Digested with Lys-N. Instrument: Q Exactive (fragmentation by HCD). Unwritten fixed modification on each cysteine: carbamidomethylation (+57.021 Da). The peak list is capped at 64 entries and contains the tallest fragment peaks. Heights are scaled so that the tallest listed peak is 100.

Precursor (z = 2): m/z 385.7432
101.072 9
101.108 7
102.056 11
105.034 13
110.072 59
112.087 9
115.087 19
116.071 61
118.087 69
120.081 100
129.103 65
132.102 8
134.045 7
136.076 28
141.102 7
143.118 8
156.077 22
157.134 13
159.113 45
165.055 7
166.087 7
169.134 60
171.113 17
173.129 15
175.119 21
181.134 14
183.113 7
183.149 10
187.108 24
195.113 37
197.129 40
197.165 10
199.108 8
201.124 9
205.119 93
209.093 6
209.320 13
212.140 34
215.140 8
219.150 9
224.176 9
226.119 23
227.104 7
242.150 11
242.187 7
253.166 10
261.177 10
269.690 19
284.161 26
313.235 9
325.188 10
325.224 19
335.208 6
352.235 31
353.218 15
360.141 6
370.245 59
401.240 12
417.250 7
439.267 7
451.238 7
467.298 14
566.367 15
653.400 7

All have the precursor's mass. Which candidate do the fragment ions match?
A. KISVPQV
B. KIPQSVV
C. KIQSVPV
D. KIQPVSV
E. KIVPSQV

Option D, KIQPVSV.

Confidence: 0.99
Peaks accounted for: 118.087 y1+ | 205.119 y2+ | 401.240 y4+ | 242.187 b2+ | 370.245 b3+ | 467.298 b4+ | 566.367 b5+ | 653.400 b6+ | 187.108 y2-H2O+ | 224.176 b2-H2O+ | 352.235 b3-H2O+ | 353.218 b3-NH3+ | 101.108 a1+ | 284.161 int. PVS | 325.188 int. QPV | 101.072 immonium Q